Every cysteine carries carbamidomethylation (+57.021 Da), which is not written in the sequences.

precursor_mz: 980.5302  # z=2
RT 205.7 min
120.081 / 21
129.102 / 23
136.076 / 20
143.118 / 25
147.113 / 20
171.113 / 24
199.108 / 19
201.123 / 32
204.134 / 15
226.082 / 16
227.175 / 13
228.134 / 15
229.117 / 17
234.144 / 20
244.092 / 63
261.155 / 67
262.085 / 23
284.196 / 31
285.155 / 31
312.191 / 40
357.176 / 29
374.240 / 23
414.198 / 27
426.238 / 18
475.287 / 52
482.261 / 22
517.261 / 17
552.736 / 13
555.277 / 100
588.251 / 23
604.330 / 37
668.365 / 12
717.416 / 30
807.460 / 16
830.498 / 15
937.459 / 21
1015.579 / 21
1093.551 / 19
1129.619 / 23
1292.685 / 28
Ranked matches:
  (ac)-VGLNELYNGQILETIGGK 99%
Modified residues: acetylation on the N-terminus; Monoisotopic mass: 1959.0313 Da; Error: +7.4 ppm; Explained intensity: 75%; Observed mass: 1959.046 Da
Assignments: 147.113 is y_1; 204.134 is y_2; 261.155 is y_3; 374.240 is y_4; 475.287 is y_5; 604.330 is y_6; 717.416 is y_7; 830.498 is y_8; 1015.579 is y_10; 1129.619 is y_11; 1292.685 is y_12; 199.108 is b_2; 312.191 is b_3; 426.238 is b_4; 555.277 is b_5; 668.365 is b_6; 129.102 is y_1-H2O; 171.113 is a_2; 284.196 is a_3; 226.082 is int. NE-H2O; 227.175 is int. IL; 228.134 is int. LN; 244.092 is int. NE; 285.155 is int. GLN; 357.176 is int. LNE; 414.198 is int. GLNE; 136.076 is imm(Y)

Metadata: The biological source of the sample is Homo sapiens. Recorded for this sample: material: breast tumour tissue (FFPE) spiked with super-SILAC mix. The peptides result from digestion with trypsin. The data were collected using HCD fragmentation.